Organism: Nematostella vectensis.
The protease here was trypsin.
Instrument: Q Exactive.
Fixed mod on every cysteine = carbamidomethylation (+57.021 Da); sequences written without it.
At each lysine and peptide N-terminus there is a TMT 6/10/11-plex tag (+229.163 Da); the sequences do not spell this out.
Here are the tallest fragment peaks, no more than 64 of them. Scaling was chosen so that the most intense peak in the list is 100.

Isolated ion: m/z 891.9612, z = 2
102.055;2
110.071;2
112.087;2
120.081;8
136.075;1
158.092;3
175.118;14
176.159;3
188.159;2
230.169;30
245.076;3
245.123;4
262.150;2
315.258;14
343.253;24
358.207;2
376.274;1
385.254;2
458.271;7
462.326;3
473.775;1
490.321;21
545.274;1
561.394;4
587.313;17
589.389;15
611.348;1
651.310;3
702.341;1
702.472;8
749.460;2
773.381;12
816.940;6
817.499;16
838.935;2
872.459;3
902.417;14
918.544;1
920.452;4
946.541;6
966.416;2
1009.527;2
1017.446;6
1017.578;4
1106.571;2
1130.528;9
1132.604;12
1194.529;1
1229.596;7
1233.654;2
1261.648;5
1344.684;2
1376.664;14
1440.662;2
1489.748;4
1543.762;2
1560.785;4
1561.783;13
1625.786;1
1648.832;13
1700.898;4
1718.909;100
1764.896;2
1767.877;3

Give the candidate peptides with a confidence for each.
LFVLDEADEM[+15.9949]LSR
Confidence in the match: 99%

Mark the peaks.
- whole tag, 230.169
- b1, 343.253
- b2, 490.321
- y5-CH4SO, 587.313
- b5, 817.499
- b3, 589.389
- y8-CH4SO, 902.417
- y1, 175.118
- a1, 315.258
- y12-CH4SO, 1376.664
- b8, 1132.604
- y7-CH4SO, 773.381
- y10-CH4SO, 1130.528
- b4, 702.472
- Imm-F, 120.081
- y11-CH4SO, 1229.596
- y4-CH4SO, 458.271
- b6, 946.541
- y9-CH4SO, 1017.446
- b9, 1261.648
- y2-NH3, 245.123
- b7, 1017.578
- a3, 561.394
- y5, 651.310
- a2, 462.326
- y1-NH3, 158.092
- Imm-E, 102.055
- Imm-R-NH3, 112.087
- b10-CH4SO, 1344.684
- y2, 262.150
- y3-NH3, 358.207
- y8, 966.416
- y12, 1440.662
- a9, 1233.654
- y6-CH4SO, 702.341
- y10, 1194.529
- a6, 918.544

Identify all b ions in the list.
b1, b2, b3, b4, b5, b6, b7, b8 and b9.

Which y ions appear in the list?
y1, y2, y5, y8, y10 and y12.

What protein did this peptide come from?
RNA helicase (NEMVEDRAFT_v1g236625, A7RTJ5), residues 184 to 196.

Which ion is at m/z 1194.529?
What appears at m/z 1194.529 is y10, namely the last 10 residues (LDEADEMLSR), charge 1+.